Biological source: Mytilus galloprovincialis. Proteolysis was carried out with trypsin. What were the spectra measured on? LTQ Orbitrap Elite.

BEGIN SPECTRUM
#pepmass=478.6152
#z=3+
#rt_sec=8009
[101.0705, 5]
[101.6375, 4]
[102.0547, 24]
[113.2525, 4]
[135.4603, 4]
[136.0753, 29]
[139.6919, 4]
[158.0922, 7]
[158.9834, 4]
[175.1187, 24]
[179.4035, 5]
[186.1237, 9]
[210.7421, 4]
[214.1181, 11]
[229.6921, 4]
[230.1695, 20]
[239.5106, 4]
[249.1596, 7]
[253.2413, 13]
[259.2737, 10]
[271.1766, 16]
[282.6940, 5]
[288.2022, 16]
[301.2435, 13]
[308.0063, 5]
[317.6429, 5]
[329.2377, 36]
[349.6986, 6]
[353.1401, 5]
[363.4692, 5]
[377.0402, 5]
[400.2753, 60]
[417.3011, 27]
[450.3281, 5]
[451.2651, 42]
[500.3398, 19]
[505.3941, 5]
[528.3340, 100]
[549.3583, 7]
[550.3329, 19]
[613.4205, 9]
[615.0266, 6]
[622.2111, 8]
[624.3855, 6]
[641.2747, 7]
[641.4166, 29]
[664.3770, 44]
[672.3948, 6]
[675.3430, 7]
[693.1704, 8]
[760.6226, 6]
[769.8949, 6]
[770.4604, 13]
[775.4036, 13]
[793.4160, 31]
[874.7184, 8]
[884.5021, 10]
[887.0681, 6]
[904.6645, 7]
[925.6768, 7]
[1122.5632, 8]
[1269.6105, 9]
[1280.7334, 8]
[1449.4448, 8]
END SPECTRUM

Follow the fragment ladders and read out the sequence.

The 3+ precursor at m/z 478.6152 corresponds to a neutral mass of 1432.824 Da.

Beginning at water plus a proton (19.018), read the y ions from the C-terminus:
y1 175.1187: +156.1009 = R
y2 288.2022: +113.0835 = L/I
y3 451.2651: +163.0629 = Y
y4 550.3329: +99.0678 = V
y5 664.3770: +114.0441 = N
y6 793.4160: +129.0390 = E
Gap from the last y ion to MH+: 640.42 = a gap, left open

The b-ion series, read from the N-terminus, with a start of 1.007 (one proton):
b1 329.2377: +328.2304 = V with the terminal +229.16
b2 400.2753: +71.0376 = A
b3 528.3340: +128.0587 = Q
b4 641.4166: +113.0826 = L/I
b5 770.4604: +129.0438 = E
b6 884.5021: +114.0417 = N

With a calculated mass of 1432.824 Da, (tmt)-VAQLENVYLR is the matched peptide. The masses do not tell L from I, so that choice is not read from the ladders.

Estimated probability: 99%
Fragment matches:
175.12: y1
288.20: y2
451.27: y3
550.33: y4
664.38: y5
793.42: y6
329.24: b1
400.28: b2
528.33: b3
641.42: b4
770.46: b5
884.50: b6
158.09: y1-NH3
271.18: y2-NH3
775.40: y6-H2O
624.39: b4-NH3
301.24: a1
500.34: a3
613.42: a4
186.12: int(NV-CO)
214.12: int(NV)
101.07: imm(Q)
102.05: imm(E)
136.08: imm(Y)
230.17: intact tag